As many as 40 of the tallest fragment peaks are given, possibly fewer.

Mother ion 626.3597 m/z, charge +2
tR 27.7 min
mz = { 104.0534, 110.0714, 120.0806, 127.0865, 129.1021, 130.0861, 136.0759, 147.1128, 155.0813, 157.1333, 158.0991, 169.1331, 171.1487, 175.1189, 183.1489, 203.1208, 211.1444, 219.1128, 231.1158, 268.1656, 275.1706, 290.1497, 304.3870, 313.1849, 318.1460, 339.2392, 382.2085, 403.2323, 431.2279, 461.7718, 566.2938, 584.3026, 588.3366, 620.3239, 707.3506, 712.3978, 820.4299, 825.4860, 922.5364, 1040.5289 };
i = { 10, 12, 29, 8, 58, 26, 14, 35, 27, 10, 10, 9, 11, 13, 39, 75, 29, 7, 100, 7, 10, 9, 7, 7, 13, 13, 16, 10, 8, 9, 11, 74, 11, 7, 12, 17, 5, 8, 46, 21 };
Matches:
* MVVPLKPPDGAK (99%)
Error: -0.7 ppm | Bonds covered: 7 of 11 | Order not shown by the fragments: M1-V2, P7-D9, G10-A11
Assigned peaks:
m/z 231.1158: b(2)
m/z 203.1208: a(2)
m/z 584.3026: y(6)
m/z 129.1021: y(1)-18
m/z 922.5364: y(9)
m/z 183.1489: int PL-28
m/z 147.1128: y(1)
m/z 211.1444: int PL
m/z 130.0861: y(1)-17
m/z 712.3978: y(7)
m/z 339.2392: int PLK
m/z 566.2938: y(6)-18
m/z 104.0534: imm M
m/z 275.1706: y(3)
m/z 461.7718: y(9)^2
m/z 825.4860: y(8)

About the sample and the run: The sample material stems from Prorocentrum donghaiense. The sample: material: cells (field phytoplankton); setting: coastal sea, dinoflagellate bloom area; extract: tryptic peptides, high-pH reversed-phase fraction. Cleavage enzyme: trypsin. Spectra from Q Exactive HF, fragmentation method HCD.